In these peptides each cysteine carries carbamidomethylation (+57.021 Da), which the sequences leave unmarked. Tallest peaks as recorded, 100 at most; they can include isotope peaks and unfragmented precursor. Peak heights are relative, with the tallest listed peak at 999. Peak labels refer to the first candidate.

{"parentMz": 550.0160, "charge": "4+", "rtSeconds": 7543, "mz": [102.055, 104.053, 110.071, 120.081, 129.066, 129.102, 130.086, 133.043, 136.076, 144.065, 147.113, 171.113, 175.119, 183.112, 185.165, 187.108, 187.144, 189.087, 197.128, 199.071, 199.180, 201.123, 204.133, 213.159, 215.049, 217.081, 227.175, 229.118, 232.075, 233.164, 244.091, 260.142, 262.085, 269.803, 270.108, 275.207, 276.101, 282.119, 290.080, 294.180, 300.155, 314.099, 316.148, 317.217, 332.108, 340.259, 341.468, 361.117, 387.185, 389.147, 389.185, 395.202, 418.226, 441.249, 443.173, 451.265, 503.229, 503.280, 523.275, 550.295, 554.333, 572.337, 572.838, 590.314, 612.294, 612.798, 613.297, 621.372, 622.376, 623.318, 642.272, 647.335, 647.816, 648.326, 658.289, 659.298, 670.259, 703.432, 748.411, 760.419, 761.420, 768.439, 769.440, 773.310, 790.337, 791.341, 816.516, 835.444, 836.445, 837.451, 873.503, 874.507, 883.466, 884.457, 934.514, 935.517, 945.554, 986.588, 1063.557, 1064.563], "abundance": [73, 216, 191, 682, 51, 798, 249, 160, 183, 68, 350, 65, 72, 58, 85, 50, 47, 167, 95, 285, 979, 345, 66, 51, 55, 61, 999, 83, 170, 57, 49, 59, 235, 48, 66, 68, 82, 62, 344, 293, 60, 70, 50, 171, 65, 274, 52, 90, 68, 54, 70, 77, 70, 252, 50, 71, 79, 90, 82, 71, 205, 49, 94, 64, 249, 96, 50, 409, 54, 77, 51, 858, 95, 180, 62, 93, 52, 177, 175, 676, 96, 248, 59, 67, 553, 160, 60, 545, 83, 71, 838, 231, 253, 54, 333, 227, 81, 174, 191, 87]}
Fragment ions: 129.10 -> y_1-H2O, 120.08 -> Imm-F, 790.34 -> b_7, 835.44 -> y_7, 147.11 -> y_1, 934.51 -> y_8, 294.18 -> y_2, 441.25 -> y_3, 130.09 -> y_1-NH3, 612.29 -> y_10++, 935.52 -> y_8 isotope, 104.05 -> Imm-M, 554.33 -> y_4, 1063.56 -> y_9, 110.07 -> Imm-H, 748.41 -> y_6, 791.34 -> b_7 isotope, 133.04 -> Imm-C(cam), 612.80 -> y_10++ isotope, 647.82 -> y_11++, 361.12 -> int. ACE, 1064.56 -> y_9 isotope, 836.45 -> y_7 isotope, 523.28 -> y_9-H2O++, 395.20 -> int. SGHI, 102.06 -> Imm-E, 837.45 -> y_7 2nd isotope, 389.19 -> b_3, 418.23 -> y_7++, 773.31 -> b_7-NH3, 282.12 -> int. SGH, 658.29 -> b_6-NH3, 300.16 -> int. ADL, 260.14 -> b_2, 389.15 -> int. CEV, 613.30 -> y_10++ 2nd isotope, 316.15 -> int. EVS
Hits:
* MKETNADLACEVSGHIFFK	99%
PTMs: only the fixed ones; Molecular formula: C96H149N25O30S2; Precursor mass error: +0.2 ppm; Matched intensity: 40%; Bonds covered: 13 of 18; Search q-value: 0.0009; Order not shown by the fragments: M1-K2, T4-D7, G14-H15

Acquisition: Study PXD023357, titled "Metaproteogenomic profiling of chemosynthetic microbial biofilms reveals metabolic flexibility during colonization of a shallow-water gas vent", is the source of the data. Proteins were digested with trypsin.